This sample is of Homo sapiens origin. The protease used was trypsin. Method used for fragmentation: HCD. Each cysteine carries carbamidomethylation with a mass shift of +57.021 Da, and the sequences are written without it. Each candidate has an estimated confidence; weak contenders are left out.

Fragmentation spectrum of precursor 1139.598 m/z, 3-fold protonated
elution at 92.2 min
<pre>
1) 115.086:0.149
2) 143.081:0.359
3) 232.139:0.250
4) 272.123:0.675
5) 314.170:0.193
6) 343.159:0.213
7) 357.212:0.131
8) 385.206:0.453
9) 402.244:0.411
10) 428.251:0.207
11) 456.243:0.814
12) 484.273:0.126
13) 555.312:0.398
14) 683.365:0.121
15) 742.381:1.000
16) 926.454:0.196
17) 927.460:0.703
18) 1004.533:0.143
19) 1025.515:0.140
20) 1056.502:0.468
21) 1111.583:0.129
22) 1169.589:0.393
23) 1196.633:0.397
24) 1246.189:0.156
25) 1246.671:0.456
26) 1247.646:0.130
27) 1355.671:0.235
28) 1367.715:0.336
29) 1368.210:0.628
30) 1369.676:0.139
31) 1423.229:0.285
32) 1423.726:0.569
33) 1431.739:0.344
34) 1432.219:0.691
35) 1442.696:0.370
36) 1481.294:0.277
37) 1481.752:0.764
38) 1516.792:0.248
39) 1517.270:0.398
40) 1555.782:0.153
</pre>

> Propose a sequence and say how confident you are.
AAELAVQNEVGLVDNPLKISWLEGQPQDAVGR (99%)

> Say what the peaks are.
115.086 a2, 143.081 b2, 232.139 y2, 272.123 b3, 314.170 AEL internal, 343.159 NEV internal, 357.212 a4, 385.206 b4, 402.244 y4, 428.251 a5, 456.243 b5, 555.312 b6, 683.365 b7, 742.381 y7, 926.454 b9, 927.460 y9, 1004.533 y18 2+, 1025.515 b10, 1056.502 y10, 1111.583 y20 2+, 1169.589 y11, 1196.633 y22 2+, 1355.671 y12, 1367.715 y25 2+, 1368.210 y25 2+ isotope, 1423.229 y26-NH3 2+, 1423.726 y26-NH3 2+ isotope, 1431.739 y26 2+, 1442.696 y13, 1516.792 y28 2+, 1555.782 y14